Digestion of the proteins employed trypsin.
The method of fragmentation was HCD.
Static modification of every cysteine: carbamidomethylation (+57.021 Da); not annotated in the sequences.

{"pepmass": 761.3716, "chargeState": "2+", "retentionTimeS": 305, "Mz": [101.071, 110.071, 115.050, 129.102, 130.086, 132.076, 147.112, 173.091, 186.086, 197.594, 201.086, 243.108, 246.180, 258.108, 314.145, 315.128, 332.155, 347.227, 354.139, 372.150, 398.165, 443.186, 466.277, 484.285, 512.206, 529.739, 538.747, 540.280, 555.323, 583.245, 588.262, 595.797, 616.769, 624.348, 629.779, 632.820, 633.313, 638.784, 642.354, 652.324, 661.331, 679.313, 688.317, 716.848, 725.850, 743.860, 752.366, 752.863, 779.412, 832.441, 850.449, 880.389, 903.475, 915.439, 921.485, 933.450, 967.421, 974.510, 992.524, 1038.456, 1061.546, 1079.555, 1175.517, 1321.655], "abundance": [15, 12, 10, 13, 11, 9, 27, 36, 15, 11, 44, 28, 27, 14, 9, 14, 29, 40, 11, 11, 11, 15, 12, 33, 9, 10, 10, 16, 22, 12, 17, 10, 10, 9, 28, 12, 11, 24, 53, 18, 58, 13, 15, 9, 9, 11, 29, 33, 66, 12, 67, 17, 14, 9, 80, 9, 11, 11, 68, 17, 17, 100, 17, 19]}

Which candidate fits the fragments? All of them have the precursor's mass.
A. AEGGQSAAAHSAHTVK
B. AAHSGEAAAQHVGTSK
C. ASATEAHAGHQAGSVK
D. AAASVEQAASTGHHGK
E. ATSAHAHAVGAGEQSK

A, sequence AEGGQSAAAHSAHTVK.

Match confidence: 0.99
Fragment assignments: 147.11: y1 +K; 246.18: y2 +V; 347.23: y3 +T; 484.29: y4 +H; 555.32: y5 +A; 642.35: y6 +S; 779.41: y7 +H; 850.45: y8 +A; 921.49: y9 +A; 992.52: y10 +A; 1079.56: y11 +S; 540.28: y11^2; 632.82: y13^2 +GQ; 1321.66: y14 +G; 661.33: y14^2; 725.85: y15^2 +E; 201.09: b2 +AE; 258.11: b3 +G; 315.13: b4 +G; 443.19: b5 +Q; 880.39: b10; 967.42: b11 +S; 1038.46: b12 +A; 1175.52: b13 +H; 588.26: b13^2; 638.78: b14^2 +T; 688.32: b15^2 +V; 129.10: y1-18; 130.09: y1-17; 466.28: y4-18; 624.35: y6-18; 832.44: y8-18; 903.48: y9-18; 974.51: y10-18; 1061.55: y11-18; 595.80: y12-17^2; 652.32: y14-18^2; 716.85: y15-18^2; 512.21: b6-18; 583.25: b7-18; 629.78: b14-18^2; 679.31: b15-18^2; 173.09: a2; 752.37: prec-18^2; 752.86: prec-17^2; 115.05: internal GG; 186.09: internal GQ; 243.11: internal GGQ; 372.15: internal EGGQ; 101.07: imm Q; 110.07: imm H